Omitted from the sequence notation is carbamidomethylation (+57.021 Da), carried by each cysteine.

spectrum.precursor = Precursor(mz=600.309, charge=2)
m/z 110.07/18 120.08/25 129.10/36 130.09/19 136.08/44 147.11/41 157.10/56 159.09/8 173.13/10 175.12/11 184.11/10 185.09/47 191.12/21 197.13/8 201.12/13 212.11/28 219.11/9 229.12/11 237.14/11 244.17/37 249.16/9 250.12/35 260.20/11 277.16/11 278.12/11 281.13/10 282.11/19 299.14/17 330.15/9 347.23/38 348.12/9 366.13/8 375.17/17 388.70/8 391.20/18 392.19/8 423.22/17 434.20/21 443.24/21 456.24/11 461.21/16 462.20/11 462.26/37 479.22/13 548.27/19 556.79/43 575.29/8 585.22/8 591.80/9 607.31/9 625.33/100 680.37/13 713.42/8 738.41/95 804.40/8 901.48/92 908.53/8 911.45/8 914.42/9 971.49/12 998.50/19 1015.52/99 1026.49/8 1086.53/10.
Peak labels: 147.11 is y(1), 260.20 is y(2), 347.23 is y(3), 462.26 is y(4), 625.33 is y(5), 738.41 is y(6), 901.48 is y(7), 1015.52 is y(8), 556.79 is y(9)(2+), 185.09 is b(2), 299.14 is b(3), 462.20 is b(4), 575.29 is b(5), 129.10 is y(1)-18, 130.09 is y(1)-17, 607.31 is y(5)-18, 998.50 is y(8)-17, 548.27 is y(9)-17(2+), 281.13 is b(3)-18, 282.11 is b(3)-17, 157.10 is a(2), 434.20 is a(4), 173.13 is internal-SI-28, 184.11 is internal-PN-28, 201.12 is internal-SI, 212.11 is internal-PN, 249.16 is internal-YL-28, 250.12 is internal-NY-28, 277.16 is internal-YL, 278.12 is internal-NY, 348.12 is internal-YDS-18, 366.13 is internal-YDS, 375.17 is internal-PNY, 391.20 is internal-NYL, 392.19 is internal-LYD, 479.22 is internal-LYDS, 136.08 is immonium Y
Best hit: SPNYLYDSIK, probability 99%
Theoretical neutral mass: 1198.5870 Da
Share of listed intensity explained: 76%
Observed mass: 1198.603 Da
Order taken from the database: none

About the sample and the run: Digestion enzyme: trypsin. Spectra were recorded on Orbitrap Fusion Lumos using HCD fragmentation.